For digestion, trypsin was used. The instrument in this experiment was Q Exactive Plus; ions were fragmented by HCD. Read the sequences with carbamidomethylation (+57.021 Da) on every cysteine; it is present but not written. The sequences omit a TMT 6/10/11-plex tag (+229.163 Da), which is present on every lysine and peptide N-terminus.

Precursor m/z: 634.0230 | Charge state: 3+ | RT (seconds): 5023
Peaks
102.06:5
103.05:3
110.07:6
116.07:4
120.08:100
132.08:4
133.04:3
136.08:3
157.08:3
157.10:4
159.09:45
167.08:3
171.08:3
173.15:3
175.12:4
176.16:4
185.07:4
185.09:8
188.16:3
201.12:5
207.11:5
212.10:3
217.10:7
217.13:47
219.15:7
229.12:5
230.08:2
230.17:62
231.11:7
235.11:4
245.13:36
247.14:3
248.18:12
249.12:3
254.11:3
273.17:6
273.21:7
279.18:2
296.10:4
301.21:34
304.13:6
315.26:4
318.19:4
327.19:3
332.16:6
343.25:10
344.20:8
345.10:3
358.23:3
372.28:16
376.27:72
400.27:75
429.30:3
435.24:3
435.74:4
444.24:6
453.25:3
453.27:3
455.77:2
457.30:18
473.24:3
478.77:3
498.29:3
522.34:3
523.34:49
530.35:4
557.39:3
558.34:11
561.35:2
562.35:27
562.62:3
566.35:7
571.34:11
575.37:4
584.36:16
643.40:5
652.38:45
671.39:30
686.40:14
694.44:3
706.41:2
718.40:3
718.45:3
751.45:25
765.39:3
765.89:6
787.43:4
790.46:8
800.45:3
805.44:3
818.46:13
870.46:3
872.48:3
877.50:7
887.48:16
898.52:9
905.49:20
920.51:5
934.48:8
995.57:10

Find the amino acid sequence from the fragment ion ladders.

From precursor m/z 634.0230 and charge 3+, the neutral mass comes to 1899.047 Da.

y ladder, read from the C-terminal end, beginning with water plus a proton (19.018):
y1 376.27: +357.25 = K(+229.16)
y2 523.34: +147.07 = F
y3 652.38: +129.04 = E
y4 751.45: +99.07 = V
y5 898.52: +147.07 = F
y6 995.57: +97.05 = P
Taking the last y ion from MH+ leaves 904.48 = a gap, not read here

b ions, from the N-terminus, starting at a proton (1.007):
b1 301.21: +300.20 = A with the terminal +229.16
b2 400.27: +99.06 = V
b4 584.36: +184.09 = a gap that could be P + S
b5 671.39: +87.03 = S
b6 818.46: +147.07 = F
b7 905.49: +87.03 = S

So far the sequence reads AV{184.09}SFSPFVEFK, with masses in place of the unread parts.

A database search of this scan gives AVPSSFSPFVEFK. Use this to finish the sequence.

184.09: PS, 184.085 by calculation
The peptide's calculated mass is 1899.055 Da.

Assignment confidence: 0.99
Explained peaks: 102.06 [immonium E], 120.08 [immonium F], 157.10 [int PS-CO], 167.08 [int PS-H2O], 185.09 [int PS], 201.12 [int VE-CO], 207.11 [int SF-CO], 217.10 [int SF-H2O], 217.13 [int PF-CO], 219.15 [int FV-CO], 229.12 [int VE], 230.17 [intact tag], 235.11 [int SF], 245.13 [int PF], 247.14 [int FV], 273.21 [a(1)], 301.21 [b(1)], 332.16 [int FSP], 344.20 [int PFV], 372.28 [a(2)], 376.27 [y(1)], 400.27 [b(2)], 473.24 [int PFVE], 498.29 [y(6)^2], 523.34 [y(2)], 566.35 [b(4)-H2O], 584.36 [b(4)], 643.40 [a(5)], 652.38 [y(3)], 671.39 [b(5)], 751.45 [y(4)], 790.46 [a(6)], 818.46 [b(6)], 877.50 [a(7)], 887.48 [b(7)-H2O], 898.52 [y(5)], 905.49 [b(7)], 995.57 [y(6)]